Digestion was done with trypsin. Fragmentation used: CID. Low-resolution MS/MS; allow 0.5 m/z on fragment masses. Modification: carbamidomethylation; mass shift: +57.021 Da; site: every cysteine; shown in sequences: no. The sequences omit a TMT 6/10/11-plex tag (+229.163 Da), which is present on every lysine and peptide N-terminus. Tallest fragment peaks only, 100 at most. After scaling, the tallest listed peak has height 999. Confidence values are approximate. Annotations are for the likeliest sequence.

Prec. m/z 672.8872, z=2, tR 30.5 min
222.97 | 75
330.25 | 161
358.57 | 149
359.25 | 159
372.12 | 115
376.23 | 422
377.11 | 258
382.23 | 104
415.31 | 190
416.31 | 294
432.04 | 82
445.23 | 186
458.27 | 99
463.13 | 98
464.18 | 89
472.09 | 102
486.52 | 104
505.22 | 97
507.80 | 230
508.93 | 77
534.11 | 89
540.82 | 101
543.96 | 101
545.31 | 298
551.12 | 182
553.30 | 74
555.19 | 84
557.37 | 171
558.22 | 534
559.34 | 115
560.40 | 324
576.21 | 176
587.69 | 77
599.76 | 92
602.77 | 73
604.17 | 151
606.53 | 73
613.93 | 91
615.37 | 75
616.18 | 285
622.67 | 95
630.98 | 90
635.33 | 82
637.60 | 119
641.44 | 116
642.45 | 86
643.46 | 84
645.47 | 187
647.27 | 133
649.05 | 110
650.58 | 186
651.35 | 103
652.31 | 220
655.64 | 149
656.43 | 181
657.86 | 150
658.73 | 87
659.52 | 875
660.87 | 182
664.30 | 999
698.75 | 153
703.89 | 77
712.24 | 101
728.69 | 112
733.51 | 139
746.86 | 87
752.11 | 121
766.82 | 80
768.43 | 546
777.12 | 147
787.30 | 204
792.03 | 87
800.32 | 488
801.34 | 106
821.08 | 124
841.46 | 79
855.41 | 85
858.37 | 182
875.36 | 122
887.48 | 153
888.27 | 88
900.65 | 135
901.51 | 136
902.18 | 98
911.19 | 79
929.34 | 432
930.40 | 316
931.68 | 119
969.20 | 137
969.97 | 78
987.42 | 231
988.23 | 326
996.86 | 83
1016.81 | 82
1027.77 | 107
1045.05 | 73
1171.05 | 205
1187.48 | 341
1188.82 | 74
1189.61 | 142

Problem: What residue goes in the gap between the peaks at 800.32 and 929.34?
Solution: Taking the difference yields 129.02, in agreement with glutamate (E), residue mass 129.04.

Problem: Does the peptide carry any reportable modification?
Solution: Nope.

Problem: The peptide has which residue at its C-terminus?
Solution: Arginine (R).

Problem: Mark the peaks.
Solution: b3 at 558.22 | b5 at 800.32 | b6 at 929.34 | b6 iso1 at 930.40 | y4 at 545.31 | y3 at 416.31 | y8 at 987.42 | y6 at 787.30 | b2 at 445.23 | a1 at 330.25 | b3 iso1 at 559.34 | b5 iso1 at 801.34

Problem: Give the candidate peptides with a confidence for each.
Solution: {"QSLIEELQR": "confident"}